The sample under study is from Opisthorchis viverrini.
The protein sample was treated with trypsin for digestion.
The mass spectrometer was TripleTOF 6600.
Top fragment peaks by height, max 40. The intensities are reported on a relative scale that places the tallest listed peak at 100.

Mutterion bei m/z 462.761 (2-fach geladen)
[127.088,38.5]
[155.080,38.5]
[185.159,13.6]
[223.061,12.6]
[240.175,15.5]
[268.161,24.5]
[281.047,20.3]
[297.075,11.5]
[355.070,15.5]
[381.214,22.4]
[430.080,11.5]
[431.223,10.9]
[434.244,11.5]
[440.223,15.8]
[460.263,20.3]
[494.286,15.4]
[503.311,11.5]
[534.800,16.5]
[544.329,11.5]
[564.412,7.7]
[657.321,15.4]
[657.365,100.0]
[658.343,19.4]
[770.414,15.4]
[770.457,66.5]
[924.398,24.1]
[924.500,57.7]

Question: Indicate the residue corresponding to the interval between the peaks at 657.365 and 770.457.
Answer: The match is leucine or isoleucine (L/I): gap 113.092, residue mass 113.084.

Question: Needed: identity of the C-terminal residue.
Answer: K, lysine.

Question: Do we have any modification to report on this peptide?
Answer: No, nothing to report.

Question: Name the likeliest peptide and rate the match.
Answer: GPIYLYAK (prob. 0.99)

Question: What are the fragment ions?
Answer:
m/z 381.214: y3+
m/z 494.286: y4+
m/z 657.365: y5+
m/z 770.457: y6+
m/z 434.244: y7++
m/z 155.080: b2+
m/z 268.161: b3+
m/z 431.223: b4+
m/z 544.329: b5+
m/z 127.088: a2+
m/z 240.175: a3+
m/z 924.500: precursor+

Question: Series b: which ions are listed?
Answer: b2, b3, b4 and b5.

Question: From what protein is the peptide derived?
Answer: Trematode PH-like domain-containing protein (T265_14555, A0A074Z9A5), residues 316 to 323.